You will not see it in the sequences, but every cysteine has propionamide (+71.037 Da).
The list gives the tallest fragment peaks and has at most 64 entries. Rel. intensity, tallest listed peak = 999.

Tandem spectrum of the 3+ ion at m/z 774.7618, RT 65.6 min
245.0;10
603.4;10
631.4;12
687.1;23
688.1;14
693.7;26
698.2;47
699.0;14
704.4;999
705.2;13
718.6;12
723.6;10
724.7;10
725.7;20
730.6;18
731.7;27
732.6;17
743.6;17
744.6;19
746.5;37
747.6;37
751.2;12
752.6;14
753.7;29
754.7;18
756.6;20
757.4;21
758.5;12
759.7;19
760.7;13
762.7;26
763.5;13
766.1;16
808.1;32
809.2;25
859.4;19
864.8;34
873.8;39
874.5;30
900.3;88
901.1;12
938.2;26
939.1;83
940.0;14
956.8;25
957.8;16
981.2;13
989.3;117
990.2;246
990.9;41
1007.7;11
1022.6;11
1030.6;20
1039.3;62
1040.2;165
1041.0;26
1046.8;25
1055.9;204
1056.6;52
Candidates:
  IVPTIAIPHPLGNPALDPTEEK, probability 90%
Modified residues: none | Organism: Clostridioides difficile
Marked peaks: 704.4 [y(20)+++]; 1055.9 [y(20)++]; 900.3 [y(17)++ or b(18)-H2O++]; 746.5 [b(15)++]; 808.1 [y(15)++]; 956.8 [y(18)++]

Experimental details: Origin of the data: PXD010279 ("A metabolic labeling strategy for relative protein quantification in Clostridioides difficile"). The origin of the sample is Clostridioides difficile 630. Cytosolic protein from sonicated cells, 14N sample mixed 1:1 with 15N heavy standard, SDS-PAGE with 10 gel slices, in-gel trypsin digestion, iRT peptides; nanoLC C18 80 min gradient, LTQ Orbitrap Velos Pro, top-20 DDA. Protein cleavage by trypsin. Spectra were acquired by CID fragmentation; the instrument was LTQ Orbitrap Velos. Fragment masses are of low resolution, good to about 0.5 m/z.